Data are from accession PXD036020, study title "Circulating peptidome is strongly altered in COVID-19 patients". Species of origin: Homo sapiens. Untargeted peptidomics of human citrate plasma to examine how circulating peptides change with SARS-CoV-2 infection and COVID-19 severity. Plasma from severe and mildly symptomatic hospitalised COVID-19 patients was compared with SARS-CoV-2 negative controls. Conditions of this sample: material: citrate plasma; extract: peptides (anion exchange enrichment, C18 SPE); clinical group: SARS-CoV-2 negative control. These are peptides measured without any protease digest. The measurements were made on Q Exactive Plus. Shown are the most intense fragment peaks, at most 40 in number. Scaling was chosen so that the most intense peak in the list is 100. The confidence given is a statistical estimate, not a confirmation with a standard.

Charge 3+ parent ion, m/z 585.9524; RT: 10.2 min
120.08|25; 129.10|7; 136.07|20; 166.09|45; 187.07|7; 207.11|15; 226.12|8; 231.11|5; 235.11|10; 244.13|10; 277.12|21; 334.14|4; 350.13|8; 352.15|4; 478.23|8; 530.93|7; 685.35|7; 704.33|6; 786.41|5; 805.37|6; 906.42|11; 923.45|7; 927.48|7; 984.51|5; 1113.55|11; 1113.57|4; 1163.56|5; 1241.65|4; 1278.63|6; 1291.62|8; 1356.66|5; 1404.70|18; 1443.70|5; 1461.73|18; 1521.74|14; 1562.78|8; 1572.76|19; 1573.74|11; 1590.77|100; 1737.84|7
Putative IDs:
- YADKPETTKEQLGEF | very strong, 99%
Monoisotopic mass: 1754.8363 Da | Error: -0.5 ppm | Backbone bonds with an ion: 11 of 14 | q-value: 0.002 | Measured neutral mass: 1754.835 Da
Assigned peaks: 166.09 y1 | 352.15 y3 | 1278.63 y11 | 1521.74 y13 | 235.11 b2 | 350.13 b3 | 478.23 b4 | 704.33 b6 | 805.37 b7 | 906.42 b8 | 1163.56 b10 | 1291.62 b11 | 1404.70 b12 | 1461.73 b13 | 1590.77 b14 | 277.12 y2-18 | 334.14 y3-18 | 1443.70 b13-18 | 1572.76 b14-18 | 1573.74 b14-17 | 207.11 a2 | 187.07 int AD | 244.13 int DK | 120.08 imm. F | 136.07 imm. Y